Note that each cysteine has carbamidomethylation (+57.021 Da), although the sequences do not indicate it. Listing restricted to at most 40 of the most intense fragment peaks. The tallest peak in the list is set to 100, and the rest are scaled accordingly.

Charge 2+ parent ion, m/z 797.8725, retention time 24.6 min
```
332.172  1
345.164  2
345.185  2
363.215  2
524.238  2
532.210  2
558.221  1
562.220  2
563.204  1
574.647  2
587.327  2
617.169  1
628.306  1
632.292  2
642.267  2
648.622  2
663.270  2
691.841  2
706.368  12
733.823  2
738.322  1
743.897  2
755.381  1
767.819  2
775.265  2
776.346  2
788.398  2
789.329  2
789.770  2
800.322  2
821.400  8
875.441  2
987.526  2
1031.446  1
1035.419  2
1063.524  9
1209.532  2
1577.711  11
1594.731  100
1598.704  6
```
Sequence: KCDQLEDTELTSR
Conf.: fairly high
Formula: C63H107N19O27S | Mass error: -0.0 ppm | Cleavages seen: 4 of 12 | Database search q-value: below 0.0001 | Measured neutral mass: 1593.730 Da | Stretches of unproven order: C2-Q4, L5-E6, T8-R13
Assignments:
```
332.172  1 (?)
345.164  2 (?)
345.185  2 (y3-18)
363.215  2 (?)
524.238  2 (?)
532.210  2 (b4)
558.221  1 (?)
562.220  2 (?)
563.204  1 (?)
574.647  2 (?)
587.327  2 (?)
617.169  1 (?)
628.306  1 (?)
632.292  2 (?)
642.267  2 (?)
648.622  2 (?)
663.270  2 (?)
691.841  2 (?)
706.368  12 (y6)
733.823  2 (y12(2+))
738.322  1 (?)
743.897  2 (?)
755.381  1 (?)
767.819  2 (?)
775.265  2 (?)
776.346  2 (?)
788.398  2 (?)
789.329  2 (?)
789.770  2 (?)
800.322  2 (?)
821.400  8 (y7)
875.441  2 (?)
987.526  2 (?)
1031.446  1 (?)
1035.419  2 (?)
1063.524  9 (y9)
1209.532  2 (?)
1577.711  11 (?)
1594.731  100 (p)
1598.704  6 (?)
```

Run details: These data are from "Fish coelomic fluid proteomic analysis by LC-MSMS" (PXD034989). Enzyme used for proteolysis: trypsin. These spectra were measured on timsTOF Pro.